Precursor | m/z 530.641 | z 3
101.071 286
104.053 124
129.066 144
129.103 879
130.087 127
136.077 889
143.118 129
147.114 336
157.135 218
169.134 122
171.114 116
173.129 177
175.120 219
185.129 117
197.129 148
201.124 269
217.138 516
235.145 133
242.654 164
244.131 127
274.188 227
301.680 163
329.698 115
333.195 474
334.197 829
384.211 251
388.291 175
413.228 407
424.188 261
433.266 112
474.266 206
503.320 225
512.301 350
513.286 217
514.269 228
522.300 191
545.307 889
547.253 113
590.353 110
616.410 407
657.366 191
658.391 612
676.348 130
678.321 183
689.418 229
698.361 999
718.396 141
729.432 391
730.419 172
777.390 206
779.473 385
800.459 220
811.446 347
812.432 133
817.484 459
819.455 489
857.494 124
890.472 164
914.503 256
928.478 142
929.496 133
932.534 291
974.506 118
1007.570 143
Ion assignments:
147.114	y1
388.291	y3
503.320	y4
616.410	y5
779.473	y6
1007.570	y8
413.228	b3
512.301	b4
698.361	b6
811.446	b7
974.506	b8
129.103	y1-H2O
130.087	y1-NH3
101.071	immonium Q
136.077	immonium Y
Ranking:
  RQQVADLYIDKLK - 99%
Modifications: none | Intensity explained: 34% | Organism: Acididesulfobacillus acetoxydans | Neutral mass: 1588.901 Da | Residues whose order the peaks leave open: R1-Q3, K11-L12
Likely also present: GAM(ox)SLAQGGAALANNVK (3+), giving b2 129.066, y4 474.266, y5 545.307, y6 658.391, y7 729.432, y9 857.494

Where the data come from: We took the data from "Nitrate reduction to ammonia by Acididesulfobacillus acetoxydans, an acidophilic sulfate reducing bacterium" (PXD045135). The analysed material came from Acididesulfobacillus acetoxydans. Experimental condition: strain: DSM 29876; material: cells; medium: anoxic basal medium with glycerol and yeast extract; time: mid-exponential phase; treatment: nitrate as electron acceptor (20 mM nitrate). Protease used: trypsin. The instrument in this experiment was Orbitrap Exploris 480; ions were fragmented by HCD.